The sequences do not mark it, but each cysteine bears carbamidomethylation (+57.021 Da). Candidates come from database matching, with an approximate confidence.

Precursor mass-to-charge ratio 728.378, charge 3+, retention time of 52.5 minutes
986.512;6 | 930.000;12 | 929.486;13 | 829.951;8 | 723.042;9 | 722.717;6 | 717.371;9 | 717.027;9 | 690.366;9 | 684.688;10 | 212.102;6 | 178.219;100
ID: NPNAQQTK[GG]AVLDLESERR
Certainty: 60%
Alternatives: something else [40%]
Precursor neutral mass: 2182.112 Da
Matched peaks: y15²⁺ at 929.486, y17³⁺ at 690.366, y13²⁺ at 829.951, y16²⁺ at 986.512, b2 at 212.102

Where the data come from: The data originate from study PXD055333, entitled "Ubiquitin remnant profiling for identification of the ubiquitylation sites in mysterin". The sample analysed here came from Homo sapiens. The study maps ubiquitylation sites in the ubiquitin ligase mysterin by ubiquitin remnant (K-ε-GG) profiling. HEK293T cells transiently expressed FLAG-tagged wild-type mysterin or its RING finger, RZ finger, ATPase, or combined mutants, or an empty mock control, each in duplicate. Experimental condition: strain: HEK293T; material: cells; genotype: mysterin wild type overexpression; extract: K-ε-GG ubiquitin remnant peptide enrichment. Digestion of the proteins employed trypsin. Instrument: Orbitrap Fusion Lumos, HCD.